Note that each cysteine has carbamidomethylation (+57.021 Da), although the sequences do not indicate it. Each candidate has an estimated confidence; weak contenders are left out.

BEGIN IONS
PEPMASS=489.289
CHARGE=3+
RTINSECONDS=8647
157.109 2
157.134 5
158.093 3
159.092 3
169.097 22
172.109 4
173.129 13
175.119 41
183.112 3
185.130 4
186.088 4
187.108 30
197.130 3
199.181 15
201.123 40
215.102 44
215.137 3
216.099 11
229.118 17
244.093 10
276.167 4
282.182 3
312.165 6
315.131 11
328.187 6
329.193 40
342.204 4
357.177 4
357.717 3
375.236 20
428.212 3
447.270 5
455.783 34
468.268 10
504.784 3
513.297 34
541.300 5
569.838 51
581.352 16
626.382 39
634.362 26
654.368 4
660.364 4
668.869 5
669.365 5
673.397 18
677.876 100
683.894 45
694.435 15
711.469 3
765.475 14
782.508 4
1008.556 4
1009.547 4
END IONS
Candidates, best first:
* VDILDQALLRPGR, probability 99%
Modified residues: none | Chemical formula: C64H112N20O19 | Theoretical neutral mass: 1464.8413 Da | Share of listed intensity explained: 67% | Bonds covered: 8 of 12 | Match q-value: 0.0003 | Protein match: Metalloprotease (ftsH, B8BVM2) | Measured neutral mass: 1464.845 Da | Order not shown by the fragments: Q6-A7, L8-R10, P11-G12
Fragment matches:
m/z 157.109: y1-H2O+
m/z 157.134: internal AL-CO
m/z 158.093: y1-NH3+
m/z 175.119: y1+
m/z 185.130: internal AL
m/z 187.108: a2+
m/z 201.123: internal DI-CO
m/z 215.102: b2+
m/z 216.099: internal DQ-CO
m/z 229.118: internal DI
m/z 244.093: internal DQ
m/z 312.165: y3-NH3+
m/z 315.131: internal DQA
m/z 328.187: b3+
m/z 329.193: y3+
m/z 342.204: internal DIL
m/z 357.177: internal LDQ
m/z 428.212: internal LDQA
m/z 447.270: y8-NH3++
m/z 455.783: y8++
m/z 468.268: y4-NH3+
m/z 504.784: y9-NH3++
m/z 513.297: y9++
m/z 569.838: y10++
m/z 581.352: y5-NH3+
m/z 626.382: y11++
m/z 683.894: y12++
m/z 694.435: y6-NH3+
m/z 711.469: y6+
m/z 765.475: y7-NH3+
m/z 1008.556: y9-NH3+

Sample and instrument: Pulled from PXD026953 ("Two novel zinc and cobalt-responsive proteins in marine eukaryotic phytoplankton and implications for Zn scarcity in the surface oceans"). Sample details: organism: Thalassiosira pseudonana; strain: CCMP1335; material: whole cells; treatment: cobalt added (no zinc); time: log phase; medium: EDTA-buffered trace metal seawater medium. Proteins were cut into peptides with trypsin. Analysis was carried out on Q Exactive.